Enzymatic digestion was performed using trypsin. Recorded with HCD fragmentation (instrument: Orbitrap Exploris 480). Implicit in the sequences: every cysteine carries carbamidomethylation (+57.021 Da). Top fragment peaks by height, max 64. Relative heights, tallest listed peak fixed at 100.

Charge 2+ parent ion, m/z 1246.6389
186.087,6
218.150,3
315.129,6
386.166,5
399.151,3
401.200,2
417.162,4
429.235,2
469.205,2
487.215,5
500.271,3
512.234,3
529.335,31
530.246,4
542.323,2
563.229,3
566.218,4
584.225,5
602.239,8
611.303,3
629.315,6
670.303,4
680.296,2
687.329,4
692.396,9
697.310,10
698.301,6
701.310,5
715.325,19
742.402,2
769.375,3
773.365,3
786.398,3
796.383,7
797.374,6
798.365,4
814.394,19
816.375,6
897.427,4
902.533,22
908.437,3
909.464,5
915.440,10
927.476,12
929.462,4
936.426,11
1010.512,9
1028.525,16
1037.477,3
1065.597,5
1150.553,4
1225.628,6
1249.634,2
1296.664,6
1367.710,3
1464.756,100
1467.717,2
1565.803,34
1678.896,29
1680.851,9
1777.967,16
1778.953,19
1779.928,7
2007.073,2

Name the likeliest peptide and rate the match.
GQEATDIVLTPAACYPLYPTIAK 99%

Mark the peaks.
186.087: b2, 218.150: y2, 315.129: b3, 386.166: b4, 401.200: internal ATDI, 417.162: internal EATD, 429.235: internal TDIV, 469.205: b5-H2O, 487.215: b5, 529.335: y5, 563.229: internal PAACY, 584.225: b6-H2O, 602.239: b6, 687.329: a7, 692.396: y6, 697.310: b7-H2O, 698.301: b7-NH3, 715.325: b7, 786.398: a8, 796.383: b8-H2O, 797.374: b8-NH3, 814.394: b8, 902.533: y8, 909.464: b9-H2O, 927.476: b9, 1010.512: b10-H2O, 1028.525: b10, 1065.597: y9, 1225.628: y10, 1249.634: b13-H2O, 1296.664: y11, 1367.710: y12, 1464.756: y13, 1565.803: y14, 1678.896: y15, 1777.967: y16

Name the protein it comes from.
Amino acid--[acyl-carrier-protein] ligase (RL4595, Q1MAG0, Rhizobium johnstonii), residues 111 to 133 (shared; other genes: 13).

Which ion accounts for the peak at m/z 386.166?
m/z 386.166 is labelled b4, which refers to the first 4 residues (GQEA), charge 1+.

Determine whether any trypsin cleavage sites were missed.
No site was missed.

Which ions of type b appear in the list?
b2, b3, b4, b5, b6, b7, b8, b9 and b10.